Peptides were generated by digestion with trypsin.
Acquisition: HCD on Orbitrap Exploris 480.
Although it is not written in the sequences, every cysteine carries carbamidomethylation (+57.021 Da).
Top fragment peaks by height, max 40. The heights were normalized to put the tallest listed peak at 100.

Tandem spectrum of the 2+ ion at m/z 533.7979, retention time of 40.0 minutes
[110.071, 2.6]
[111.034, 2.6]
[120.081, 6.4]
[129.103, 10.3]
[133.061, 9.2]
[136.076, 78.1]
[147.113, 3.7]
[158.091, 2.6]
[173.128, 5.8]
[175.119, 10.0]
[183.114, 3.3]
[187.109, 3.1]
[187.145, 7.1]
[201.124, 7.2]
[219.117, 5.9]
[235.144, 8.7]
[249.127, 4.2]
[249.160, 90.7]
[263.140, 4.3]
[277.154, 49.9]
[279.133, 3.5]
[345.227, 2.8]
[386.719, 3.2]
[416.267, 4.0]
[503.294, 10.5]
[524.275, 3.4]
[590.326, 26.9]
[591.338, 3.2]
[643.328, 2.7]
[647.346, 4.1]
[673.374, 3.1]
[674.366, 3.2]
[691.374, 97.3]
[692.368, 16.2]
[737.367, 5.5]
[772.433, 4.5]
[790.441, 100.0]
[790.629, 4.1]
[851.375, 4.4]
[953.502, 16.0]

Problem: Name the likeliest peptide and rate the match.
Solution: LYVTSSAGIR
Chance of being right: 0.99
Lower-ranked matches: n/a

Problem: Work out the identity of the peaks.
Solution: 790.441 (y8); 691.374 (y7); 249.160 (a2); 136.076 (imm. Y); 277.154 (b2); 590.326 (y6); 953.502 (y9); 503.294 (y5); 175.119 (y1); 235.144 (YV-CO internal); 201.124 (VT internal); 173.128 (VT-CO internal); 772.433 (y8-H2O); 263.140 (YV internal); 416.267 (y4); 183.114 (VT-H2O internal); 386.719 (y8-H2O²⁺); 345.227 (y3); 158.091 (y1-NH3)

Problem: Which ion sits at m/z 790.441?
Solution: The peak at m/z 790.441 is the ion y8, which here means the last 8 residues (VTSSAGIR), charge 1+.